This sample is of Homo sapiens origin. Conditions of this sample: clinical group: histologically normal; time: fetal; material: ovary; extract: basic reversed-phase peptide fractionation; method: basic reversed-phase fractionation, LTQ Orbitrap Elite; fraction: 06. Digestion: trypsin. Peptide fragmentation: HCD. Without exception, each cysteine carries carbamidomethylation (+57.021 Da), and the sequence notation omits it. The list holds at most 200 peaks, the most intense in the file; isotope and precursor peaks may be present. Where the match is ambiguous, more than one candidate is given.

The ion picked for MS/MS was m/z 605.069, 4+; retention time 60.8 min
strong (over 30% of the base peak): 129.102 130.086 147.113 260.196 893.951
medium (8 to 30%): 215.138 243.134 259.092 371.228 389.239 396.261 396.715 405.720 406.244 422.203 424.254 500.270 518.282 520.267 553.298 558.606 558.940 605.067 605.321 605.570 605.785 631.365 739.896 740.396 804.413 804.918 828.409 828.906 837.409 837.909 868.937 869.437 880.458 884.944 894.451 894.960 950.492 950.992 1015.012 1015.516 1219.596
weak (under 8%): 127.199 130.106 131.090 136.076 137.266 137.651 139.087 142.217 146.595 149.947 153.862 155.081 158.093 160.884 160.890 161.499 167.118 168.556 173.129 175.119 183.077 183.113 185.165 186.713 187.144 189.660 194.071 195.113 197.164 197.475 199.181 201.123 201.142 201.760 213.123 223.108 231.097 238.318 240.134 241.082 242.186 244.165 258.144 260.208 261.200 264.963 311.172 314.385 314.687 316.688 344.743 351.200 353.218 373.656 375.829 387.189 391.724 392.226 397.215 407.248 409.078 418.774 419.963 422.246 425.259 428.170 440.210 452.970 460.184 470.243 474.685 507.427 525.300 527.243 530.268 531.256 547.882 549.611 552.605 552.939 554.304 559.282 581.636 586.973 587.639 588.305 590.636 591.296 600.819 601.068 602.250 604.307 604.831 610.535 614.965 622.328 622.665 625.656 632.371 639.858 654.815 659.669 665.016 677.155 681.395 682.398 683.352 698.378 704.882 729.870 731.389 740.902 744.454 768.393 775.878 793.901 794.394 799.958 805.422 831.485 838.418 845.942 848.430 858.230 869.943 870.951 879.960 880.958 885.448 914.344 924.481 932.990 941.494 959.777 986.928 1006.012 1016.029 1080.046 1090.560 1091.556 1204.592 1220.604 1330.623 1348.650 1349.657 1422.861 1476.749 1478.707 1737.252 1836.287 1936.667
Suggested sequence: (pyro)-QAKLEKEEAERYQSLLEELK, 0.99
Backbone bonds with an ion: 16 of 19; Precursor neutral mass: 2416.247 Da; Order not shown by the fragments: Q1-A2, A9-E10, R11-Y12
Assignments:
mz,ion
147.113,y1
260.196,y2
389.239,y3
518.282,y4
631.365,y5
744.454,y6
831.485,y7
639.858,y10^2
739.896,y12^2
804.413,y13^2
868.937,y14^2
932.990,y15^2
622.328,y15^3
183.077,b2
311.172,b3
424.254,b4
553.298,b5
681.395,b6
405.720,b7^2
470.243,b8^2
729.870,b12^2
793.901,b13^2
837.409,b14^2
558.606,b14^3
893.951,b15^2
950.492,b16^2
1015.012,b17^2
129.102,y1-H2O
130.086,y1-NH3
242.186,y2-H2O
371.228,y3-H2O
500.270,y4-H2O
731.389,y12-NH3^2
924.481,y15-NH3^2
406.244,b4-H2O
396.715,b7-H2O^2
828.409,b14-H2O^2
828.906,b14-NH3^2
884.944,b15-H2O^2
941.494,b16-H2O^2
1006.012,b17-H2O^2
155.081,a2
396.261,a4
525.300,a5
600.819,p-NH3^4
605.067,p^4
173.129,internal SL-CO
183.113,internal SL-H2O
201.123,internal SL
215.138,internal LE-CO
231.097,internal EE-CO
240.134,internal EK-H2O
241.082,internal EE-H2O
243.134,internal LE
258.144,internal EK
259.092,internal EE
387.189,internal EKE
136.076,immonium Y
130.106,y1-H2O isotope
131.090,y1-NH3 isotope
261.200,y2 isotope
397.215,b7-H2O^2 isotope
407.248,b4-H2O isotope
425.259,b4 isotope
554.304,b5 isotope
558.940,b14^3 isotope
601.068,p-NH3^4 isotope
605.321,p^4 isotope
605.570,p^4 2nd isotope
622.665,y15^3 isotope
632.371,y5 isotope
740.396,y12^2 isotope
740.902,y12^2 2nd isotope
804.918,y13^2 isotope
805.422,y13^2 2nd isotope
837.909,b14^2 isotope
838.418,b14^2 2nd isotope
869.437,y14^2 isotope
869.943,y14^2 2nd isotope
885.448,b15-H2O^2 isotope
894.451,b15^2 isotope
894.960,b15^2 2nd isotope
950.992,b16^2 isotope
1015.516,b17^2 isotope